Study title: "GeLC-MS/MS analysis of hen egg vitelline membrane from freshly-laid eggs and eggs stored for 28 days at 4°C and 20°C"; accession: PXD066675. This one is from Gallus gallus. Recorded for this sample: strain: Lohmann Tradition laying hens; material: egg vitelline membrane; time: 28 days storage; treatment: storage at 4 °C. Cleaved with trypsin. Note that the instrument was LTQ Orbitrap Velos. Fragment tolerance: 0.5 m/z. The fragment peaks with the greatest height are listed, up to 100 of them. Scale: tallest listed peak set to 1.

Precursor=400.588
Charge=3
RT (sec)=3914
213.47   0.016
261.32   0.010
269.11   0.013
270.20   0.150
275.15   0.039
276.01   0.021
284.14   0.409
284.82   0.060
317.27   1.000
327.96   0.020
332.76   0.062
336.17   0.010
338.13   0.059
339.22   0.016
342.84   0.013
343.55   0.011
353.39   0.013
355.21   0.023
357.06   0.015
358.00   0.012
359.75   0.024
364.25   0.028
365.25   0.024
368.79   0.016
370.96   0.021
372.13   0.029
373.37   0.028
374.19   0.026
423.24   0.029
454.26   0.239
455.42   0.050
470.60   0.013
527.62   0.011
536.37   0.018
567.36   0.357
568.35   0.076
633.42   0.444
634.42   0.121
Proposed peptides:
1. SRPILPIYLK (prob. 99%)
PTMs: none
Formula: C58H98N14O13
Bonds covered: 4 of 9
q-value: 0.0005
Observed mass: 1198.742 Da
Order taken from the database: S1-I4, Y8-K10
Interpreted peaks: 284.14 (b5++) | 317.27 (y5++) | 332.76 (b6++) | 423.24 (y3) | 454.26 (b4) | 455.42 (b4 iso1) | 567.36 (b5) | 568.35 (b5 iso1) | 633.42 (y5) | 634.42 (y5 iso1)